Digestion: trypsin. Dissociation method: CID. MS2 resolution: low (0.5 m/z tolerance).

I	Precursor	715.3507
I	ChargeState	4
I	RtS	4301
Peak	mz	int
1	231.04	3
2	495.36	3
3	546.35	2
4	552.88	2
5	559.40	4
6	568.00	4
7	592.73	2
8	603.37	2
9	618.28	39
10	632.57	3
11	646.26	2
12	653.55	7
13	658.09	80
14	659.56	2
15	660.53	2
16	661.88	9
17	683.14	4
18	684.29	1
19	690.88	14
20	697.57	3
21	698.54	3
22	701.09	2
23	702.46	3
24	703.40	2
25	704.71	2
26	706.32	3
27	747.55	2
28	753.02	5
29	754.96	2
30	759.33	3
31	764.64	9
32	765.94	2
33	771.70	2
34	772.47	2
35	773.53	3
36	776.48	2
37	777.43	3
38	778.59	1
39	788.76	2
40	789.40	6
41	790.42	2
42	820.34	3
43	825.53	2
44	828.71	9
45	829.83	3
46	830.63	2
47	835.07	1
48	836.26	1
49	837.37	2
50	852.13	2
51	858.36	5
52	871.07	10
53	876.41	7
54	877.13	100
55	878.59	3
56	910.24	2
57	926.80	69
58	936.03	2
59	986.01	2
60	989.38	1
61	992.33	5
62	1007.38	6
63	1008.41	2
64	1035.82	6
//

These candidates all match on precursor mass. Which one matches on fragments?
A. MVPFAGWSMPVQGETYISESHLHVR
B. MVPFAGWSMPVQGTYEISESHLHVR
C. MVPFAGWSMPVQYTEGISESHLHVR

Option C: MVPFAGWSMPVQYTEGISESHLHVR. Number of matched b and y ions: 19 for A, 19 for B and 22 for C.

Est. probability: 99%
Fragment annotation: y10++ 568.00; y11++ 632.57; y12++ 683.14; y13++ 764.64; y14++ 828.71; y16++ 926.80; y16+++ 618.28; y17++ 992.33; y17+++ 661.88; y18++ 1035.82; y18+++ 690.88; b2 231.04; b5 546.35; b8 876.41; b9 1007.38; y23-H2O+++ 871.07; b8-H2O 858.36; y23+++ or y7 877.13; b9 M+1 1008.41